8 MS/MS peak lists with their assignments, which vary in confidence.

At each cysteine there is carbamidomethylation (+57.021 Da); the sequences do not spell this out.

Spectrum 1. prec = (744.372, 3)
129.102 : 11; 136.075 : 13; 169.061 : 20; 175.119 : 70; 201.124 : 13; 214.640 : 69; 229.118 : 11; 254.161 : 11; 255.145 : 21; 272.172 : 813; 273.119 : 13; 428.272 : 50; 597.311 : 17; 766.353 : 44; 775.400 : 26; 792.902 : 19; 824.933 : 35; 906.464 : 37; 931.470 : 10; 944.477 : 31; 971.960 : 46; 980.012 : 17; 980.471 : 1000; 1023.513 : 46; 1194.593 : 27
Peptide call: GQSFYVQIDFSRPYDPRR - fairly high
From protein: Coagulation factor XIII A chain (F13A1, P00488)
Position in protein: 80-97
Fragment annotation:
129.102 : 11 unassigned; 136.075 : 13 imm. Y; 169.061 : 20 b2-NH3; 175.119 : 70 y1; 201.124 : 13 unassigned; 214.640 : 69 y3^2; 229.118 : 11 unassigned; 254.161 : 11 unassigned; 255.145 : 21 unassigned; 272.172 : 813 unassigned; 273.119 : 13 b3; 428.272 : 50 y3; 597.311 : 17 y9^2; 766.353 : 44 unassigned; 775.400 : 26 y12^2; 792.902 : 19 unassigned; 824.933 : 35 y13^2; 906.464 : 37 y14^2; 931.470 : 10 unassigned; 944.477 : 31 unassigned; 971.960 : 46 unassigned; 980.012 : 17 unassigned; 980.471 : 1000 unassigned; 1023.513 : 46 y16^2; 1194.593 : 27 unassigned

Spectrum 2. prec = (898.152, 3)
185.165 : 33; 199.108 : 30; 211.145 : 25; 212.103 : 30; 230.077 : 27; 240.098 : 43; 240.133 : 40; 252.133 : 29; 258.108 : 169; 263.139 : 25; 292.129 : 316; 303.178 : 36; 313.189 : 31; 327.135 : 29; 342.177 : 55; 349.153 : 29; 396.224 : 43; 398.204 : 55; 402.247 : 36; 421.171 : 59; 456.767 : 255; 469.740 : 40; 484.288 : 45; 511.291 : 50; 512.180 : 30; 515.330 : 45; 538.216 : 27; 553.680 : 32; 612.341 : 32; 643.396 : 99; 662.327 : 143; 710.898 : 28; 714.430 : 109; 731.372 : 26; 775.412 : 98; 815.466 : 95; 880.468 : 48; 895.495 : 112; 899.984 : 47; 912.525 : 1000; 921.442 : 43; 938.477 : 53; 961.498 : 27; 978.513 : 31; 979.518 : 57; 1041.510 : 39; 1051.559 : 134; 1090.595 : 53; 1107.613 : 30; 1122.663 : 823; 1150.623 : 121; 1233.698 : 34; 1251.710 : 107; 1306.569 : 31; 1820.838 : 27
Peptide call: [Carbamyl]-KLAQQYYLVYQEPIPTAQLVQR - high
From protein: Proteasome subunit alpha type-2 (PSMA2, P25787)
Position in protein: 92-113
Fragment annotation:
185.165 : 33 unassigned; 199.108 : 30 int. PT; 211.145 : 25 int. PI; 212.103 : 30 unassigned; 230.077 : 27 unassigned; 240.098 : 43 int. QE-H2O; 240.133 : 40 unassigned; 252.133 : 29 unassigned; 258.108 : 169 int. QE; 263.139 : 25 int. VY; 292.129 : 316 int. QY; 303.178 : 36 y2; 313.189 : 31 int. LAQ; 327.135 : 29 int. YY; 342.177 : 55 unassigned; 349.153 : 29 unassigned; 396.224 : 43 unassigned; 398.204 : 55 int. PTAQ; 402.247 : 36 y3; 421.171 : 59 int. YQE; 456.767 : 255 y8^2; 469.740 : 40 b7^2; 484.288 : 45 b4; 511.291 : 50 int. PTAQL; 512.180 : 30 unassigned; 515.330 : 45 y4; 538.216 : 27 unassigned; 553.680 : 32 unassigned; 612.341 : 32 b5; 643.396 : 99 y5; 662.327 : 143 unassigned; 710.898 : 28 unassigned; 714.430 : 109 y6; 731.372 : 26 unassigned; 775.412 : 98 b6; 815.466 : 95 y7; 880.468 : 48 unassigned; 895.495 : 112 y8-NH3; 899.984 : 47 unassigned; 912.525 : 1000 y8; 921.442 : 43 b7-NH3; 938.477 : 53 b7; 961.498 : 27 unassigned; 978.513 : 31 unassigned; 979.518 : 57 unassigned; 1041.510 : 39 unassigned; 1051.559 : 134 b8; 1090.595 : 53 unassigned; 1107.613 : 30 unassigned; 1122.663 : 823 y10; 1150.623 : 121 b9; 1233.698 : 34 y11-H2O; 1251.710 : 107 y11; 1306.569 : 31 unassigned; 1820.838 : 27 unassigned

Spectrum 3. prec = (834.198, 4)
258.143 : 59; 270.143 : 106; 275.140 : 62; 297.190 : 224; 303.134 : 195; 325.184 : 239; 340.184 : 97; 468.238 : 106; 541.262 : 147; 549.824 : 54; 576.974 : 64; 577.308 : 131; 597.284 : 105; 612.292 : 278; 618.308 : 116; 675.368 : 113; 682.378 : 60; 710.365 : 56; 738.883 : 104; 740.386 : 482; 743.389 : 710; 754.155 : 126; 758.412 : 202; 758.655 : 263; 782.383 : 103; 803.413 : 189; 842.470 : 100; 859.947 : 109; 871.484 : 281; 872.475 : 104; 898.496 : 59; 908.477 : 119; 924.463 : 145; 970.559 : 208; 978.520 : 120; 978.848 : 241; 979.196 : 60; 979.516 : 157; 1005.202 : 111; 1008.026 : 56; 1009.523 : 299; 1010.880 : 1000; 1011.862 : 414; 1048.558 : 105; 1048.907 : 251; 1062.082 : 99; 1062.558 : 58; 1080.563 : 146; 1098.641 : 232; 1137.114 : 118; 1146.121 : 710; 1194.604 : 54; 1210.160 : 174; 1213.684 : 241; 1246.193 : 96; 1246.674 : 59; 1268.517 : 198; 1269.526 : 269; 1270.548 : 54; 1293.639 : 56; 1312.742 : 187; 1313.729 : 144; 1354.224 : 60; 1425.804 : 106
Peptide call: [Carbamyl]-M[Oxidation]IPGGLSEAKPATPEIQEIVDKVKPQLEEK - fairly high
From protein: Cystatin-A (CSTA, P01040)
Position in protein: 1-30
Fragment annotation:
258.143 : 59 y2-H2O; 270.143 : 106 int. PAT; 275.140 : 62 unassigned; 297.190 : 224 int. AKP; 303.134 : 195 unassigned; 325.184 : 239 int. IPGG; 340.184 : 97 int. PEI; 468.238 : 106 int. PEIQ; 541.262 : 147 int. PGGLSE; 549.824 : 54 y9^2; 576.974 : 64 unassigned; 577.308 : 131 unassigned; 597.284 : 105 int. PEIQE; 612.292 : 278 unassigned; 618.308 : 116 unassigned; 675.368 : 113 unassigned; 682.378 : 60 unassigned; 710.365 : 56 int. PEIQEI; 738.883 : 104 unassigned; 740.386 : 482 unassigned; 743.389 : 710 y6; 754.155 : 126 unassigned; 758.412 : 202 y28^4; 758.655 : 263 unassigned; 782.383 : 103 unassigned; 803.413 : 189 unassigned; 842.470 : 100 unassigned; 859.947 : 109 unassigned; 871.484 : 281 y7; 872.475 : 104 unassigned; 898.496 : 59 y15^2; 908.477 : 119 unassigned; 924.463 : 145 unassigned; 970.559 : 208 y8; 978.520 : 120 y27^3; 978.848 : 241 y27^3 13C; 979.196 : 60 unassigned; 979.516 : 157 b10-CH4SO; 1005.202 : 111 unassigned; 1008.026 : 56 unassigned; 1009.523 : 299 unassigned; 1010.880 : 1000 y28^3; 1011.862 : 414 unassigned; 1048.558 : 105 y29^3; 1048.907 : 251 unassigned; 1062.082 : 99 y18^2; 1062.558 : 58 unassigned; 1080.563 : 146 unassigned; 1098.641 : 232 y9; 1137.114 : 118 y20-H2O^2; 1146.121 : 710 y20^2; 1194.604 : 54 b12-NH3; 1210.160 : 174 y21^2; 1213.684 : 241 y10; 1246.193 : 96 unassigned; 1246.674 : 59 unassigned; 1268.517 : 198 unassigned; 1269.526 : 269 unassigned; 1270.548 : 54 unassigned; 1293.639 : 56 unassigned; 1312.742 : 187 y11; 1313.729 : 144 unassigned; 1354.224 : 60 unassigned; 1425.804 : 106 y12

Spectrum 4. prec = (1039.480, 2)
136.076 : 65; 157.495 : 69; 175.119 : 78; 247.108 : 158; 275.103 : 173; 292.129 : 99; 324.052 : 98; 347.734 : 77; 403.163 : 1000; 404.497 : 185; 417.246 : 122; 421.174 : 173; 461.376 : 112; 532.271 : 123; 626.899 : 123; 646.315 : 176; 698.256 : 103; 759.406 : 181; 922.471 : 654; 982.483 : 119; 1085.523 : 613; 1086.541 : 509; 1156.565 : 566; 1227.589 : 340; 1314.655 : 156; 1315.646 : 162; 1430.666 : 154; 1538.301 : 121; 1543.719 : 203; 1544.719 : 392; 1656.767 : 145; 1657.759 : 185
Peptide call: EYQLNDSAAYYLNDLER selected as M+1 - fairly high
From protein: Guanine nucleotide-binding protein G(i) subunit alpha-2 (GNAI2, P04899)
Position in protein: 146-162
Fragment annotation:
136.076 : 65 imm. Y; 157.495 : 69 unassigned; 175.119 : 78 y1; 247.108 : 158 unassigned; 275.103 : 173 b2-H2O; 292.129 : 99 int. YQ; 324.052 : 98 unassigned; 347.734 : 77 unassigned; 403.163 : 1000 b3-H2O; 404.497 : 185 unassigned; 417.246 : 122 y3; 421.174 : 173 b3; 461.376 : 112 unassigned; 532.271 : 123 y4; 626.899 : 123 unassigned; 646.315 : 176 y5; 698.256 : 103 unassigned; 759.406 : 181 y6; 922.471 : 654 y7; 982.483 : 119 unassigned; 1085.523 : 613 y8; 1086.541 : 509 unassigned; 1156.565 : 566 y9; 1227.589 : 340 y10; 1314.655 : 156 y11; 1315.646 : 162 unassigned; 1430.666 : 154 unassigned; 1538.301 : 121 unassigned; 1543.719 : 203 y13; 1544.719 : 392 y13 13C; 1656.767 : 145 y14; 1657.759 : 185 y14 13C

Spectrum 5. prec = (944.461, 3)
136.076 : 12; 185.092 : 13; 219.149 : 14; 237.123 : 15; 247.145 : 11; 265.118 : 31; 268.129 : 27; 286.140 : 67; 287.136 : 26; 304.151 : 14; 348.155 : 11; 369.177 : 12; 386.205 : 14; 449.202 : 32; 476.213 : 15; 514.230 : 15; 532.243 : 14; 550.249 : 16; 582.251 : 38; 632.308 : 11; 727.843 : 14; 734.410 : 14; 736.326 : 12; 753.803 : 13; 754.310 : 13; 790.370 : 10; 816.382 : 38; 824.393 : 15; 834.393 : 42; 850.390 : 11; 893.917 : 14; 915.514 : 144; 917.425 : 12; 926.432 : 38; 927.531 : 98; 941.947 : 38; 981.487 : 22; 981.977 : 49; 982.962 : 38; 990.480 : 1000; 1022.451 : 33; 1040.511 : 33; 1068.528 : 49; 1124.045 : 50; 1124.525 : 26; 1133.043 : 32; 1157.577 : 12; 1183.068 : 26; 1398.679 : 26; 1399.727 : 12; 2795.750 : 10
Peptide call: TTTYTQGVPPSQGDLEYQMSTTARAK - fairly high
From protein: Junction plakoglobin (JUP, P14923)
Position in protein: 58-83
Fragment annotation:
136.076 : 12 imm. Y; 185.092 : 13 b2-H2O; 219.149 : 14 unassigned; 237.123 : 15 int. TY-CO; 247.145 : 11 unassigned; 265.118 : 31 int. TY; 268.129 : 27 unassigned; 286.140 : 67 b3-H2O; 287.136 : 26 int. TQG; 304.151 : 14 b3; 348.155 : 11 unassigned; 369.177 : 12 unassigned; 386.205 : 14 int. TQGV; 449.202 : 32 b4-H2O; 476.213 : 15 unassigned; 514.230 : 15 unassigned; 532.243 : 14 unassigned; 550.249 : 16 b5-H2O; 582.251 : 38 int. PPSQGD; 632.308 : 11 unassigned; 727.843 : 14 unassigned; 734.410 : 14 y7; 736.326 : 12 b7-NH3; 753.803 : 13 unassigned; 754.310 : 13 unassigned; 790.370 : 10 unassigned; 816.382 : 38 unassigned; 824.393 : 15 unassigned; 834.393 : 42 b8-H2O; 850.390 : 11 unassigned; 893.917 : 14 unassigned; 915.514 : 144 unassigned; 917.425 : 12 unassigned; 926.432 : 38 unassigned; 927.531 : 98 unassigned; 941.947 : 38 y17^2; 981.487 : 22 y18-H2O^2; 981.977 : 49 y18-NH3^2; 982.962 : 38 unassigned; 990.480 : 1000 y18^2; 1022.451 : 33 unassigned; 1040.511 : 33 unassigned; 1068.528 : 49 y20^2; 1124.045 : 50 y21-NH3^2; 1124.525 : 26 unassigned; 1133.043 : 32 unassigned; 1157.577 : 12 unassigned; 1183.068 : 26 y22^2; 1398.679 : 26 y12; 1399.727 : 12 unassigned; 2795.750 : 10 unassigned

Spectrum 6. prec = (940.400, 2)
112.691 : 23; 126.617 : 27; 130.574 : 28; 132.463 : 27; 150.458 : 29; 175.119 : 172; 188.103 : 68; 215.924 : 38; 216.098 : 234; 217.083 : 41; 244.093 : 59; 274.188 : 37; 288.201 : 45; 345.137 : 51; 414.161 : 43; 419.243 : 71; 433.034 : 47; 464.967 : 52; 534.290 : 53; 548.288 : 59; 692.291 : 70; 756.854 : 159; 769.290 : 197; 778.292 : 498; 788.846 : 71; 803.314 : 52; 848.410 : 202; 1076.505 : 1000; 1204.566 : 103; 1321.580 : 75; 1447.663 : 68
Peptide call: NTSEQDQPMGGWEMIR selected as M+1 - medium; alternatively N[Deamidated]TSEQDQPMGGWEMIR - very low; alternatively NTSEQ[Deamidated]DQPMGGWEMIR - very low
From protein: Lamin-B1 (LMNB1, P20700)
Position in protein: 458-473
Fragment annotation, taking the likeliest candidate:
112.691 : 23 unassigned; 126.617 : 27 unassigned; 130.574 : 28 unassigned; 132.463 : 27 unassigned; 150.458 : 29 unassigned; 175.119 : 172 y1; 188.103 : 68 a2; 215.924 : 38 unassigned; 216.098 : 234 b2; 217.083 : 41 int. SE; 244.093 : 59 int. QD; 274.188 : 37 unassigned; 288.201 : 45 y2; 345.137 : 51 unassigned; 414.161 : 43 b4-H2O; 419.243 : 71 y3; 433.034 : 47 unassigned; 464.967 : 52 unassigned; 534.290 : 53 unassigned; 548.288 : 59 y4; 692.291 : 70 unassigned; 756.854 : 159 unassigned; 769.290 : 197 unassigned; 778.292 : 498 unassigned; 788.846 : 71 y13^2; 803.314 : 52 b7; 848.410 : 202 y7; 1076.505 : 1000 y9; 1204.566 : 103 y10; 1321.580 : 75 unassigned; 1447.663 : 68 y12

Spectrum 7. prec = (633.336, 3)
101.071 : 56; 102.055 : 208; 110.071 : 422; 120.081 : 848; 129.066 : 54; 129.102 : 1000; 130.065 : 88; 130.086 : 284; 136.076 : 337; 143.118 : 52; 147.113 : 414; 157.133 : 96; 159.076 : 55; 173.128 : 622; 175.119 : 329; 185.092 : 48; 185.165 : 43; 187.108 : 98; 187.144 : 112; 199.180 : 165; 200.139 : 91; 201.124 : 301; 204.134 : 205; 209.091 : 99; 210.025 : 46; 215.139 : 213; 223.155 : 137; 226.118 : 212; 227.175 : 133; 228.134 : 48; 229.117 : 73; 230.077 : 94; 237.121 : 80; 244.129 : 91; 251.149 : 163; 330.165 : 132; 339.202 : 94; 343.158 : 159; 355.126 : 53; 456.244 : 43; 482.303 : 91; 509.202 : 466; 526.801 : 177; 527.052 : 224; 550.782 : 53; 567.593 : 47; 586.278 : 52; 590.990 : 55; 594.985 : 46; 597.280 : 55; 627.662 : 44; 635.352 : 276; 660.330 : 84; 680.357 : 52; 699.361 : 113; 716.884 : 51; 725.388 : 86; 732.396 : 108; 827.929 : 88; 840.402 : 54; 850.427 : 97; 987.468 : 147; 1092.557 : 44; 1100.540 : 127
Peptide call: DKLNN[Deamidated]LVLFDKATYDK - low; alternatively DKLN[Deamidated]NLVLFDKATYDK - very low
These differ only in where the modification sits.
From protein: Small ribosomal subunit protein eS25 (RPS25, P62851)
Position in protein: 42-57
Fragment annotation, taking the likeliest candidate:
101.071 : 56 unassigned; 102.055 : 208 unassigned; 110.071 : 422 unassigned; 120.081 : 848 imm. F; 129.066 : 54 unassigned; 129.102 : 1000 y1-H2O; 130.065 : 88 unassigned; 130.086 : 284 y1-NH3; 136.076 : 337 imm. Y; 143.118 : 52 unassigned; 147.113 : 414 y1; 157.133 : 96 unassigned; 159.076 : 55 unassigned; 173.128 : 622 unassigned; 175.119 : 329 unassigned; 185.092 : 48 unassigned; 185.165 : 43 unassigned; 187.108 : 98 unassigned; 187.144 : 112 unassigned; 199.180 : 165 unassigned; 200.139 : 91 unassigned; 201.124 : 301 unassigned; 204.134 : 205 unassigned; 209.091 : 99 unassigned; 210.025 : 46 unassigned; 215.139 : 213 unassigned; 223.155 : 137 unassigned; 226.118 : 212 b2-H2O; 227.175 : 133 unassigned; 228.134 : 48 unassigned; 229.117 : 73 unassigned; 230.077 : 94 unassigned; 237.121 : 80 unassigned; 244.129 : 91 b2; 251.149 : 163 unassigned; 330.165 : 132 unassigned; 339.202 : 94 b3-H2O; 343.158 : 159 int. LNN[Deamidated]; 355.126 : 53 unassigned; 456.244 : 43 int. LNN[Deamidated]L; 482.303 : 91 unassigned; 509.202 : 466 unassigned; 526.801 : 177 unassigned; 527.052 : 224 unassigned; 550.782 : 53 y9^2; 567.593 : 47 unassigned; 586.278 : 52 b5; 590.990 : 55 unassigned; 594.985 : 46 y15^3; 597.280 : 55 y5; 627.662 : 44 prec-NH3^3; 635.352 : 276 unassigned; 660.330 : 84 unassigned; 680.357 : 52 unassigned; 699.361 : 113 b6; 716.884 : 51 unassigned; 725.388 : 86 y6; 732.396 : 108 unassigned; 827.929 : 88 y14^2; 840.402 : 54 y7; 850.427 : 97 unassigned; 987.468 : 147 y8; 1092.557 : 44 unassigned; 1100.540 : 127 y9

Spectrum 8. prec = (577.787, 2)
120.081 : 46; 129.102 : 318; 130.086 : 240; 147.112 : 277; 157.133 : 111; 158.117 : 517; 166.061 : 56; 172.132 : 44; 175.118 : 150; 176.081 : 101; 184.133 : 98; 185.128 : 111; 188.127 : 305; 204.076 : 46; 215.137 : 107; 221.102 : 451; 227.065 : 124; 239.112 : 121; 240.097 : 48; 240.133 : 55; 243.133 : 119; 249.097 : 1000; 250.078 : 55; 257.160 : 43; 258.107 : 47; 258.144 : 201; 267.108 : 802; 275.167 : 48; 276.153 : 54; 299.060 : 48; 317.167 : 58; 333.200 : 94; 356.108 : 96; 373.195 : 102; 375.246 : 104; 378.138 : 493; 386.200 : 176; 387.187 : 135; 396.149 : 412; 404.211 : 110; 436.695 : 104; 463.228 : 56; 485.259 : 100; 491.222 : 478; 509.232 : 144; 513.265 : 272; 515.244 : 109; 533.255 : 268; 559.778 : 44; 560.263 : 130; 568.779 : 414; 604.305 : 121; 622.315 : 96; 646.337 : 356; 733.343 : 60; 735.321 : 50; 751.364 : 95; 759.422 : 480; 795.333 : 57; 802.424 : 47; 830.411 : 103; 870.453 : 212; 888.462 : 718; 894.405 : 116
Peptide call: EHELLEQQ[Deamidated]K - medium; alternatively EHELLEQ[Deamidated]QK - very low
These differ only in where the modification sits.
From protein: Splicing factor 3B subunit 2 (SF3B2, Q13435)
Position in protein: 174-182
Fragment annotation, taking the likeliest candidate:
120.081 : 46 unassigned; 129.102 : 318 y1-H2O; 130.086 : 240 y1-NH3; 147.112 : 277 y1; 157.133 : 111 unassigned; 158.117 : 517 unassigned; 166.061 : 56 unassigned; 172.132 : 44 unassigned; 175.118 : 150 unassigned; 176.081 : 101 unassigned; 184.133 : 98 unassigned; 185.128 : 111 unassigned; 188.127 : 305 unassigned; 204.076 : 46 unassigned; 215.137 : 107 int. EL-CO; 221.102 : 451 unassigned; 227.065 : 124 unassigned; 239.112 : 121 a2; 240.097 : 48 int. EQ-H2O; 240.133 : 55 unassigned; 243.133 : 119 int. EL; 249.097 : 1000 b2-H2O; 250.078 : 55 unassigned; 257.160 : 43 unassigned; 258.107 : 47 int. EQ; 258.144 : 201 y2-H2O; 267.108 : 802 b2; 275.167 : 48 unassigned; 276.153 : 54 y2; 299.060 : 48 unassigned; 317.167 : 58 unassigned; 333.200 : 94 unassigned; 356.108 : 96 unassigned; 373.195 : 102 unassigned; 375.246 : 104 unassigned; 378.138 : 493 b3-H2O; 386.200 : 176 y3-H2O; 387.187 : 135 y3-NH3; 396.149 : 412 b3; 404.211 : 110 y3; 436.695 : 104 unassigned; 463.228 : 56 unassigned; 485.259 : 100 int. ELLE; 491.222 : 478 b4-H2O; 509.232 : 144 b4; 513.265 : 272 y8^2; 515.244 : 109 y4-H2O; 533.255 : 268 y4; 559.778 : 44 unassigned; 560.263 : 130 unassigned; 568.779 : 414 prec-H2O^2; 604.305 : 121 b5-H2O; 622.315 : 96 b5; 646.337 : 356 y5; 733.343 : 60 b6-H2O; 735.321 : 50 unassigned; 751.364 : 95 b6; 759.422 : 480 y6; 795.333 : 57 unassigned; 802.424 : 47 unassigned; 830.411 : 103 unassigned; 870.453 : 212 y7-H2O; 888.462 : 718 y7; 894.405 : 116 unassigned

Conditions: Biological source: Homo sapiens. Proteins were subjected to digestion with trypsin. Fragmentation was done with HCD.